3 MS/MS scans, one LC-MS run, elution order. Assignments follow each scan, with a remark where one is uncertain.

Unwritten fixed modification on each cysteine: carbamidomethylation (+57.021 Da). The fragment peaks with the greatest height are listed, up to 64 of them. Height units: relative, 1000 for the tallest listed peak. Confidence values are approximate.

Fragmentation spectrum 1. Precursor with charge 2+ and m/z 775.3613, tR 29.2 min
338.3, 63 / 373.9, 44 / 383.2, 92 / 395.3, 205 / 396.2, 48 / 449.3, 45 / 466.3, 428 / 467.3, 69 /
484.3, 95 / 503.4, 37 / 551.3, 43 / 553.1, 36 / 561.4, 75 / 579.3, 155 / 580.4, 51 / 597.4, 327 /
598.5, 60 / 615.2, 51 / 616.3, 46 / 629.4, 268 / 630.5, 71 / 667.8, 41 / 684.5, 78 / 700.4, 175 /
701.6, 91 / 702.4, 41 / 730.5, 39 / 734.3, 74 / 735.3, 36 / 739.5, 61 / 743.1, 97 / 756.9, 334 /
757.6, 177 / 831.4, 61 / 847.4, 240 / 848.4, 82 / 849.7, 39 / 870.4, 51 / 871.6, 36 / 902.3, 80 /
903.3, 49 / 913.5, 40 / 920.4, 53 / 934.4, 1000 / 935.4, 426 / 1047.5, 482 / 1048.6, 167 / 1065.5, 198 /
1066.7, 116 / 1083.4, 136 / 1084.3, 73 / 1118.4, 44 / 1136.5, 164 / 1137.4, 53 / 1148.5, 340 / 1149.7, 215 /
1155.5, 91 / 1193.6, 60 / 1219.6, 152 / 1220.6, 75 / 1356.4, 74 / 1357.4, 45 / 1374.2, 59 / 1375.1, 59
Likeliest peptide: AGGGSATLSM(+15.99)AYAGYR as its M+1 isotope
Confidence in the match: 99%
Matched peaks: y2+ 338.3; b6-H2O+ 383.2; y3+ 395.3; y3+ isotope 396.2; y4-NH3+ 449.3; y4+ 466.3; y4+ isotope 467.3; b7-H2O+ 484.3; b8-H2O+ 597.4; b8-H2O+ isotope 598.5; b8+ 615.2; y5+ 629.4; y5+ isotope 630.5; b9-H2O+ 684.5; y6+ 700.4; y6+ isotope 701.6; y15++ 739.5; b10-H2O+ 831.4; y7+ 847.4; y7+ isotope 848.4; b11-H2O+ 902.3; b11-H2O+ isotope 903.3; b11+ 920.4; y8+ 934.4; y8+ isotope 935.4; y9+ 1047.5; y9+ isotope 1048.6; b12-H2O+ 1065.5; b12-H2O+ isotope 1066.7; b12+ 1083.4; b12+ isotope 1084.3; b13-H2O+ 1136.5; b13-H2O+ isotope 1137.4; y10+ 1148.5; y10+ isotope 1149.7; b14-H2O+ 1193.6; y11+ 1219.6; y11+ isotope 1220.6

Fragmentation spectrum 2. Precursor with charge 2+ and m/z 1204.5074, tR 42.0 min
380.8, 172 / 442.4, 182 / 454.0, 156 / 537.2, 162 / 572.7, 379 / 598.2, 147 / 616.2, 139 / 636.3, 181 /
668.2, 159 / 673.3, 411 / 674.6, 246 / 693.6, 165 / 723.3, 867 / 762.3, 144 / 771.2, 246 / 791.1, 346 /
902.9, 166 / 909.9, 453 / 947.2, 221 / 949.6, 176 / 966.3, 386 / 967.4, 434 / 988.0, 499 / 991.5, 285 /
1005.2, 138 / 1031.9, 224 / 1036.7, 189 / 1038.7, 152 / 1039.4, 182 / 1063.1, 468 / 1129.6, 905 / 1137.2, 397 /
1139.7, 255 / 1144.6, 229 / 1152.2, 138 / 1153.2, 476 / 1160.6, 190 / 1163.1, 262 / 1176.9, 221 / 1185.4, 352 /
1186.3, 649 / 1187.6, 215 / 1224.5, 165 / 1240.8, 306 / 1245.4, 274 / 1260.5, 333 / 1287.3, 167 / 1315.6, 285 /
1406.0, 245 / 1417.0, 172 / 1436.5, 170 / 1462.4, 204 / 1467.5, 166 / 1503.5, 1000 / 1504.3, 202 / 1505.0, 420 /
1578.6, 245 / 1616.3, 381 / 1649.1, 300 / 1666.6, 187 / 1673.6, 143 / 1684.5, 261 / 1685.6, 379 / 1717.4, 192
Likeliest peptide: MVDSPCTLSTGEYGWSANM(+15.99)ER as its M+1 isotope
Confidence in the match: 99%
Matched peaks: y5+ 636.3; y6+ 723.3; b7+ 791.1; y8+ 966.3; y17++ 988.0; b9+ 991.5; y9+ 1129.6; b12-H2O+ 1260.5; y11+ 1315.6; y13+ 1503.5; b15-H2O+ 1666.6; b15+ 1684.5

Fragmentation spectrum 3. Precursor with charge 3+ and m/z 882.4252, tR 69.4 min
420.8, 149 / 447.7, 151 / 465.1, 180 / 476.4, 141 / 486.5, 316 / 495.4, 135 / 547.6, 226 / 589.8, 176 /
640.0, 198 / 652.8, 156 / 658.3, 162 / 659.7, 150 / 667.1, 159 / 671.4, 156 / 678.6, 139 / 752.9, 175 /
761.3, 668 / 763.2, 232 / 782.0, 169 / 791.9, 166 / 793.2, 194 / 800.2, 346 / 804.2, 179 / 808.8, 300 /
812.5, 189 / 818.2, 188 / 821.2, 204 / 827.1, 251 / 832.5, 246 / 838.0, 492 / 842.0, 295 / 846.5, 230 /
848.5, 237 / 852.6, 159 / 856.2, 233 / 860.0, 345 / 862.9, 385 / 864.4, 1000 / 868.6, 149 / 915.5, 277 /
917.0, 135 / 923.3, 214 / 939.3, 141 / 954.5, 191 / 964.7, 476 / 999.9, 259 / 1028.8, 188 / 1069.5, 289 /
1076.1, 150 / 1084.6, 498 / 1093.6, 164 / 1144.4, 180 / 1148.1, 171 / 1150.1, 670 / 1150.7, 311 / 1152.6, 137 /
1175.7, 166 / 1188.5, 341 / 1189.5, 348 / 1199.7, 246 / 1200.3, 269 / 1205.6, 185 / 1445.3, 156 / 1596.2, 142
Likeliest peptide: IENEAGLHNFDEILEASDGIMVAR as its M+2 isotope
Confidence in the match: 80%
Next best: IENEAGLHN(+0.98)FDEILEASDGIMVAR as its M+1 isotope - 15%
Deamidation and a 13C precursor both add about 1 Da.
Matched peaks under the best match: y4+ 476.4; y17+++ 640.0; y7+ 761.3; b8-H2O+ 846.5; y8+ 848.5; b15++ 862.9; b8+ 864.4; b18++ 999.9; b20++ 1084.6; y21++ 1144.4; b21++ 1150.1; b22++ 1199.7

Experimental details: Experimental condition: organism: Thraustochytrium sp; strain: ATCC 26185; material: cells; treatment: NaCl 0 g/L. Digested with trypsin. The method of fragmentation was CID. Expect fragment mass errors of up to 0.5 m/z.